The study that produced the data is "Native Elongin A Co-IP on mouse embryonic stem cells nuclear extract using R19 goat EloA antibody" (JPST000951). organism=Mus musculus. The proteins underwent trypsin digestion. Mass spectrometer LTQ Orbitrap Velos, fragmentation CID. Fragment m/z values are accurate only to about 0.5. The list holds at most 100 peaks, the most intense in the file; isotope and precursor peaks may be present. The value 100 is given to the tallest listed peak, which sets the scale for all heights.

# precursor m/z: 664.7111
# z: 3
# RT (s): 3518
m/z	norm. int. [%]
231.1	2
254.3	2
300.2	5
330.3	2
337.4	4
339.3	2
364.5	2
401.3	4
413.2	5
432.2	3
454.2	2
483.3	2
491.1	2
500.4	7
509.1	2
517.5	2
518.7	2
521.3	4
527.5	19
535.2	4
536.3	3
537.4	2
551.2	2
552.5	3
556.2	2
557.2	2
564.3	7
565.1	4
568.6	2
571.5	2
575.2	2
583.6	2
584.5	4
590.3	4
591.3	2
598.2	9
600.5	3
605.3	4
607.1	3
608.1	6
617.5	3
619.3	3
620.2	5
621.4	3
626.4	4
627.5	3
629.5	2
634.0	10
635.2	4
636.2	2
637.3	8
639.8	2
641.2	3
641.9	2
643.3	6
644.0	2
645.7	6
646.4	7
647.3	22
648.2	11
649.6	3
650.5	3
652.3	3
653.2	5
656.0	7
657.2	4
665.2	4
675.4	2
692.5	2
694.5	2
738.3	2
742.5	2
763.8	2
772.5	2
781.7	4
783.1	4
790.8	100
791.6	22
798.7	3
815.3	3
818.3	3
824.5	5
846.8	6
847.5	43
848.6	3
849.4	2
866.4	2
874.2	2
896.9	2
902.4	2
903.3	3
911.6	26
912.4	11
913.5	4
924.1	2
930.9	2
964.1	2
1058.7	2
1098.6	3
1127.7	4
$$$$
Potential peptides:
  GLELPVM[+15.9949]SHTILLVQPTK	0.95
Molecular formula: C90H154N22O26S
Calculated monoisotopic mass: 1991.1125 Da
Precursor error: -0.5 ppm
Intensity explained: 38%
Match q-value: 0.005
From protein: Enhancer of rudimentary homolog (Erh, G3UW85)
Protein positions: 14-31
Organism: Mus musculus
Termini: one end was not made by the enzyme
Peak assignments:
- y8, 911.6
- y14²⁺, 790.8
- y14³⁺, 527.5
- y15²⁺ +L, 847.5
- b3 +GLE, 300.2
- b11²⁺, 598.2
- y8 iso1, 912.4